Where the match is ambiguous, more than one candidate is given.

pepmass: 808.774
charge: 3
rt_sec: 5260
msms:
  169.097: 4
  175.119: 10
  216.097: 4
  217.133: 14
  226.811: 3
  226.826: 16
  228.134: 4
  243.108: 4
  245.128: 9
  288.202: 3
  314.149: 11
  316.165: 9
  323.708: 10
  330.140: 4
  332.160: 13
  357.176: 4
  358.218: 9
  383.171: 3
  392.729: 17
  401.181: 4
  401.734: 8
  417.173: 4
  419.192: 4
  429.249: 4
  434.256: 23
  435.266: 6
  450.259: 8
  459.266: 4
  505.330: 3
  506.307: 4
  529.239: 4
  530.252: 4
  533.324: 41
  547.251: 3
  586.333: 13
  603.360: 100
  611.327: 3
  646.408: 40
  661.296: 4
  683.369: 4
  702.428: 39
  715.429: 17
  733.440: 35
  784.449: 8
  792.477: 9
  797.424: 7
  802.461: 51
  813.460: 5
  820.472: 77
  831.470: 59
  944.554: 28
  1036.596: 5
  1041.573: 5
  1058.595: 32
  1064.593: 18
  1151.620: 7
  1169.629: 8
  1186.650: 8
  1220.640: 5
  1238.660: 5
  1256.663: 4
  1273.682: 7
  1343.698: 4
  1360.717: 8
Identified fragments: 169.10 -> internal-PA, 175.12 -> y1, 216.10 -> internal-SQ, 217.13 -> internal-PF-CO, 228.13 -> internal-NL, 243.11 -> internal-QN, 245.13 -> internal-PF, 288.20 -> y2, 314.15 -> internal-SPF-H2O, 316.17 -> internal-PAF, 330.14 -> internal-SQN, 332.16 -> internal-SPF, 357.18 -> internal-NLE, 417.17 -> internal-SSQN, 419.19 -> internal-SSPF, 429.25 -> internal-PAFI, 434.26 -> b1, 435.27 -> y3, 505.33 -> a2, 506.31 -> y4, 533.32 -> b2, 547.25 -> internal-PFSSQ, 586.33 -> y5-NH3, 603.36 -> y5, 646.41 -> b3, 661.30 -> internal-PFSSQN, 702.43 -> y6, 715.43 -> b4-H2O, 733.44 -> b4, 792.48 -> a5, 802.46 -> b5-H2O, 813.46 -> y7-H2O, 820.47 -> b5, 831.47 -> y7, 944.55 -> y8, 1036.60 -> a7, 1041.57 -> y9-NH3, 1058.60 -> y9, 1064.59 -> b7, 1151.62 -> b8, 1169.63 -> y10-NH3, 1186.65 -> y10, 1220.64 -> b9-H2O, 1238.66 -> b9, 1256.66 -> y11-NH3, 1273.68 -> y11, 1343.70 -> y12-NH3, 1360.72 -> y12
Peptide matches:
* [TMTpro]-EVLSSPFSSQNLEVPAFIR (99%)
PTMs: a TMTpro tag on the N-terminus | Elemental formula: C104[13C]7H175N25[15N]2O33 | Calculated monoisotopic mass: 2423.3021 Da | Explained intensity: 87% | Backbone bonds with an ion: 17 of 18 | Protein match: Cell division protein FtsZ (ftsZ, Q6MIG9) | Protein positions: 524-542 | Protein's organism: Bdellovibrio bacteriovorus | Observed mass: 2423.300 Da | Order not fixed by the main ion series: P6-F7

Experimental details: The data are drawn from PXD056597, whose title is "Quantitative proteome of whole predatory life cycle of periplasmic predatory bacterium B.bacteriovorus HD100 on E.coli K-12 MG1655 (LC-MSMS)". Species of origin: Bdellovibrio bacteriovorus HD100. Experimental condition: strain: HD100 and K-12 MG1655; material: cell pellet; genotype: wild type; medium: Ca/HEPES buffer. Digestion of the proteins employed trypsin. These spectra were measured on Orbitrap Fusion Lumos.